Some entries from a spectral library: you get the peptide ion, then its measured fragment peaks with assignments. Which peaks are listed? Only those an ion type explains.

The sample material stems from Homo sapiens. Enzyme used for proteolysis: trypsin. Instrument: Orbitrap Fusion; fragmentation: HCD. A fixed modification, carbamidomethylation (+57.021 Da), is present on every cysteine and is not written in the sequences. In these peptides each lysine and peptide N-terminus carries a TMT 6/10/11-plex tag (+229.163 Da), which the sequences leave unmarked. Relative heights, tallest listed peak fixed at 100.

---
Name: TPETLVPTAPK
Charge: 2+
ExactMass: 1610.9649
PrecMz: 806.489
moz: [171.112,181.097,199.107,215.139,227.102,230.169,303.222,310.139,328.148,331.216,369.214,376.275,400.274,441.233,473.327,526.351,529.314,540.303,544.365,557.312,630.362,640.354,645.411,658.359,724.452,725.438,742.463,753.432,771.442,797.484,841.532,842.522,870.511,954.620,1050.603,1055.663,1068.614]
RelativeIntensity: [1.9,2.6,4.0,2.2,8.9,69.1,31.0,6.0,12.0,54.3,2.0,12.2,5.7,15.1,92.0,1.9,4.1,7.0,18.1,13.2,3.6,3.2,4.7,26.9,4.1,3.7,100.0,6.4,50.0,4.2,13.2,12.7,44.6,2.6,2.7,3.7,4.3]
label: ["int. PT-CO","int. PT-H2O","int. PT","int. TL","int. PE","cleaved tag","a1","int. PET-H2O","int. PET","b1","int. VPTA","y1","a2","int. PETL","y2","y3-H2O","a3","int. PETLV","y3","b3","a4","b4-H2O","y4","b4","y5-H2O","y5-NH3","y5","b5-H2O","b5","prec-H2O 2+","y6","a6","b6","y7","b8-H2O","y8","b8"]
Confidence: 99%

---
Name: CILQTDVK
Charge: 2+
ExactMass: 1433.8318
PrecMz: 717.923
moz: [230.169,242.150,362.205,376.275,390.199,503.284,588.367,590.370,616.367,691.419,708.911,709.414,744.425,801.472,802.457,817.480,819.478,845.475,932.560,942.491,943.479,960.499,1031.569,1045.646,1059.566]
RelativeIntensity: [100.0,2.9,25.8,44.6,75.1,46.6,4.8,17.2,35.3,25.4,2.7,7.2,29.2,7.4,9.7,3.3,21.4,10.3,29.4,4.1,3.8,52.9,4.6,11.8,10.6]
label: ["cleaved tag","int. LQ","a1","y1","b1","b2","a3","y3","b3","y4","prec-H2O 2+","prec-NH3 2+","b4","y5-H2O","y5-NH3","a5","y5","b5","y6","b6-H2O","b6-NH3","b6","a7","y7","b7"]
Confidence: 99%